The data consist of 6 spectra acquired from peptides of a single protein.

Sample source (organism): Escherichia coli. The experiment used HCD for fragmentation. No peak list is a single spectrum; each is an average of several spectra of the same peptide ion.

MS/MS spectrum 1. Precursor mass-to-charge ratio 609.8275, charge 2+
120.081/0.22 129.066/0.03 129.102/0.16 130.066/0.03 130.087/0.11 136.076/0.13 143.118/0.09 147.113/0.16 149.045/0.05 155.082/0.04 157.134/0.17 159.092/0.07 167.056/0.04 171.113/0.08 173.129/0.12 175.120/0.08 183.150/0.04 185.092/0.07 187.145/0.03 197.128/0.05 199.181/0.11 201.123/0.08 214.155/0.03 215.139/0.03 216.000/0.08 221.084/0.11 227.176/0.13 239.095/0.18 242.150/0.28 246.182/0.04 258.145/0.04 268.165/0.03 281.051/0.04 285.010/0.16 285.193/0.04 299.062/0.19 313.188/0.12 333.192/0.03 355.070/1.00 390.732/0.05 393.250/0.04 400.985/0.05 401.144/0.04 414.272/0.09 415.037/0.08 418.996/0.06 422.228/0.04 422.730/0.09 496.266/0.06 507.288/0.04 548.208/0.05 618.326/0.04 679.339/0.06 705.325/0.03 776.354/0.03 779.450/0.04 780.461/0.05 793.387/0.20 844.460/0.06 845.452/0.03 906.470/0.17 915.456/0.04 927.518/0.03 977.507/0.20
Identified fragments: 147.11 is y1 +K, 246.18 is y2 +V, 393.25 is y3 +F, 507.29 is y4 +N, 679.34 is y5 +D(+57.02), 793.39 is y6 +N, 906.47 is y7 +L, 977.51 is y8 +A, 129.07 is b2 +AG, 242.15 is b3 +I, 313.19 is b4 +A, 129.10 is y1-H2O, 130.09 is y1-NH3, 776.35 is y6-NH3, 214.16 is a3, 285.19 is a4, 401.14 is internal-ND(+57.02)N, 548.21 is internal-ND(+57.02)NF, 120.08 is imm(F)
Leading candidate: AGIALND(+57.02)NFVK
Confidence: 99%

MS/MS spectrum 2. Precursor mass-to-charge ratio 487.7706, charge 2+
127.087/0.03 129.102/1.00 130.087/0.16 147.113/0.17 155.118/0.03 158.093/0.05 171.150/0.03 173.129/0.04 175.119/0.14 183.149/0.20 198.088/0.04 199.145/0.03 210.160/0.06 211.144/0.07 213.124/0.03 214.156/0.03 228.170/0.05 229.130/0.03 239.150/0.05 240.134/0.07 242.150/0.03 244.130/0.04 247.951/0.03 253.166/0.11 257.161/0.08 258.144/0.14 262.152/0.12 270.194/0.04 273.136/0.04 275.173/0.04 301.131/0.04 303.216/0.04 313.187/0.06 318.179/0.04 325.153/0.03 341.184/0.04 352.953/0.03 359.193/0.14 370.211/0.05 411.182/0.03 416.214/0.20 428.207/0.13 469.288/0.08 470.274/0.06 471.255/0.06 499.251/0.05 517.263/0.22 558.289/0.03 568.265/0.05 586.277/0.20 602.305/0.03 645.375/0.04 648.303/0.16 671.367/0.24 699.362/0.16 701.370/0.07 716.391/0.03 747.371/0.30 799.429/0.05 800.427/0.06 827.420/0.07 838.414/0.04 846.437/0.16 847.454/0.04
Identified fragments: 147.11 is y1 +K, 359.19 is y3 +PS(+27.99), 416.21 is y4 +G, 517.26 is y5 +T, 648.30 is y6 +M, 747.37 is y7 +V, 846.44 is y8 +V, 228.17 is b2 +KV, 129.10 is y1-H2O, 130.09 is y1-NH3, 244.13 is y2-H2O, 341.18 is y3-H2O, 499.25 is y5-H2O, 210.16 is b2-H2O, 211.14 is b2-NH3, 847.45 is y8 13C
Leading candidate: KVVMTGPS(+27.99)K
Confidence: 99%

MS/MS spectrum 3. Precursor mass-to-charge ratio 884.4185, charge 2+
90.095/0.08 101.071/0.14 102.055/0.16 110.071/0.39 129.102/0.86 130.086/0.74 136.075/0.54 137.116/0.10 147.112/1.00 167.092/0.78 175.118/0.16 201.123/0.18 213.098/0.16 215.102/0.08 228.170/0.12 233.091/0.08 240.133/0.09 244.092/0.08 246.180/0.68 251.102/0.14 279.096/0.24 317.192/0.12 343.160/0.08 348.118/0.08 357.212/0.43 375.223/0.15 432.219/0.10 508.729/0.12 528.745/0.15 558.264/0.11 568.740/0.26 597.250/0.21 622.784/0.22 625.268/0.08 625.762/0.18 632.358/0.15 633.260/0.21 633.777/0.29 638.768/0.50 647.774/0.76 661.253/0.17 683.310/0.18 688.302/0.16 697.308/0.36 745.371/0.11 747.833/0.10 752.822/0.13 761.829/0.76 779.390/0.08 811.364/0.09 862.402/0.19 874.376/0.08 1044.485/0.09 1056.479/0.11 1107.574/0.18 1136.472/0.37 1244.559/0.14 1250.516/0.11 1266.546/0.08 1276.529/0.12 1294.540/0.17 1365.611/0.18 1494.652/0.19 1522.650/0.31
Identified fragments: 147.11 is y1 +K, 246.18 is y2 +V, 375.22 is y3 +E, 632.36 is y6 +GTV, 1107.57 is y10, 745.37 is y13++ +STH(+57.02), 279.10 is b2 +YD, 661.25 is b5 +STH(+57.02), 874.38 is b7 +GR, 1136.47 is b9 +FD, 568.74 is b9++, 597.25 is b10++ +G, 1294.54 is b11 +T, 647.77 is b11++, 697.31 is b12++ +V, 1522.65 is b13 +E, 761.83 is b13++, 811.36 is b14++ +V, 129.10 is y1-H2O, 130.09 is y1-NH3, 228.17 is y2-H2O, 357.21 is y3-H2O, 348.12 is b3-H2O, 1276.53 is b11-H2O, 638.77 is b11-H2O++, 688.30 is b12-H2O++, 752.82 is b13-H2O++, 251.10 is a2, 633.26 is a5, 1266.55 is a11, 1494.65 is a13, 201.12 is internal-TV, 102.06 is imm(E), 110.07 is imm(H), 136.08 is imm(Y)
Leading candidate: YDSTH(+57.02)GRFDGTVEVK
Confidence: 99%

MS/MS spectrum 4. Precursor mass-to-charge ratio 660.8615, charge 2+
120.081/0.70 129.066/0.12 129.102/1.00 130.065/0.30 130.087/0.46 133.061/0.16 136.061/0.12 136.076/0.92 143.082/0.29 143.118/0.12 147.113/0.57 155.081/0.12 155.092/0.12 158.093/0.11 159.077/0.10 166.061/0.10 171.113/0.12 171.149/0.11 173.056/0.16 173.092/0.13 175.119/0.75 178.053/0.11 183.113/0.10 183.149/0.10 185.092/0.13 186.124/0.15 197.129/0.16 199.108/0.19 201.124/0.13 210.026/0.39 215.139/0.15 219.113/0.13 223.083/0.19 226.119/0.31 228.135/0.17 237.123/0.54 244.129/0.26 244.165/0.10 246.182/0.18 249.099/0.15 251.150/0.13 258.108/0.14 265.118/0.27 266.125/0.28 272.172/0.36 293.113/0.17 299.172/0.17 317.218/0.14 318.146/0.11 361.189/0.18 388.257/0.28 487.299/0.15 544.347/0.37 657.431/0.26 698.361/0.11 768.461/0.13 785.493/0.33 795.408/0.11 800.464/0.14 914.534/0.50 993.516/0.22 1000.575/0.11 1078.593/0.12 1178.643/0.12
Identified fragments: 147.11 is y1 +K, 246.18 is y2 +V, 317.22 is y3 +A, 388.26 is y4 +A, 544.35 is y5 +K(+27.99), 657.43 is y6 +I, 785.49 is y7 +Q, 914.53 is y8 +E, 1178.64 is y10 +TY, 143.08 is b2 +AA, 244.13 is b3 +T, 129.10 is y1-H2O, 130.09 is y1-NH3, 768.46 is y7-NH3, 226.12 is b3-H2O, 299.17 is internal-K(+27.99)AA, 136.08 is imm(Y)
Leading candidate: AATYEQIK(+27.99)AAVK
Confidence: 99%

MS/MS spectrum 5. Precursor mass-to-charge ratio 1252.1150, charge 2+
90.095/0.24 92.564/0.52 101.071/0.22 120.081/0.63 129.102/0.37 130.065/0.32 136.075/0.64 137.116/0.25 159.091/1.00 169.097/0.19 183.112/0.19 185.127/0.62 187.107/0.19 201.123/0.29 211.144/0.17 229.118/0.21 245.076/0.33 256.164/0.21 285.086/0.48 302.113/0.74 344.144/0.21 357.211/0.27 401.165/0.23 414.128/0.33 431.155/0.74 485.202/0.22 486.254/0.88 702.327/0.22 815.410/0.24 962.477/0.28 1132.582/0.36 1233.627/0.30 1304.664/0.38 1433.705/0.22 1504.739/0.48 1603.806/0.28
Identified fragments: 185.13 is y1 +R(+10.01), 256.16 is y2 +A, 357.21 is y3 +T, 486.25 is y4 +E, 702.33 is y6 +TD, 815.41 is y7 +L, 962.48 is y8 +F, 1132.58 is y10 +GL, 1233.63 is y11 +T, 1304.66 is y12 +A, 1433.71 is y13 +E, 1504.74 is y14 +A, 1603.81 is y15 +V, 302.11 is b2 +WD, 431.16 is b3 +E, 201.12 is internal-EV-CO, 229.12 is internal-EV, 245.08 is internal-DE, 344.14 is internal-DEV, 401.17 is internal-DEVG, 120.08 is imm(F), 159.09 is imm(W)
Leading candidate: WDEVGVDVVAEATGLFLTDETAR(+10.01)
Confidence: 99%

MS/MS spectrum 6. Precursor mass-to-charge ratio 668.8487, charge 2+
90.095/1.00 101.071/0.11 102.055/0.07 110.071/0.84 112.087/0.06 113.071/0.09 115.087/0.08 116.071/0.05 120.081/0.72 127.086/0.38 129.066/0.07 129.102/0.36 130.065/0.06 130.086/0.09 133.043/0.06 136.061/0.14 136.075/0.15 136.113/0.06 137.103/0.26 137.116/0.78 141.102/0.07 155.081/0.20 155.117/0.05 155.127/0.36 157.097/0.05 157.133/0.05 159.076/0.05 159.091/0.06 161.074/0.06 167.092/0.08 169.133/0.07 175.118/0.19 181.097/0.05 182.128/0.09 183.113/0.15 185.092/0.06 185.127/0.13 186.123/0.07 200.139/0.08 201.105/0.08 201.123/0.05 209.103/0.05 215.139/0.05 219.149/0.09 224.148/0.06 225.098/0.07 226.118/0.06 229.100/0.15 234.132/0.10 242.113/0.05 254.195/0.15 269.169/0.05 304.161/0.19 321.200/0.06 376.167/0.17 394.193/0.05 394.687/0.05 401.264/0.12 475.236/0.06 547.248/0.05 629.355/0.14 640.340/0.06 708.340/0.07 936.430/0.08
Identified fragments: 155.13 is y1 +K(+8.01), 254.20 is y2 +V, 401.26 is y3 +F, 629.36 is y5 +PM, 640.34 is y11++, 155.08 is b2 +GP, 242.11 is b3 +S, 708.34 is b7, 936.43 is b9 +PM, 137.12 is y1-H2O, 475.24 is b5-H2O, 394.19 is b8-H2O++, 394.69 is b8-NH3++, 127.09 is a2, 321.20 is internal-PSK(+8.01), 376.17 is internal-PMF, 120.08 is imm(F)
Leading candidate: GPSK(+8.01)DNTPMFVK(+8.01)
Confidence: 99%

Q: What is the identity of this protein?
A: Glyceraldehyde-3-phosphate dehydrogenase A (gapA, P0A9B2).

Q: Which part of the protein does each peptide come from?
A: YDSTHGRFDGTVEVK (47-61), WDEVGVDVVAEATGLFLTDETAR (85-107), KVVMTGPSK (116-124), GPSKDNTPMFVK (121-132), AATYEQIKAAVK (250-261), AGIALNDNFVK (297-307).

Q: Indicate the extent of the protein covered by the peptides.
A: Sequence coverage: 78/331 residues, 24%.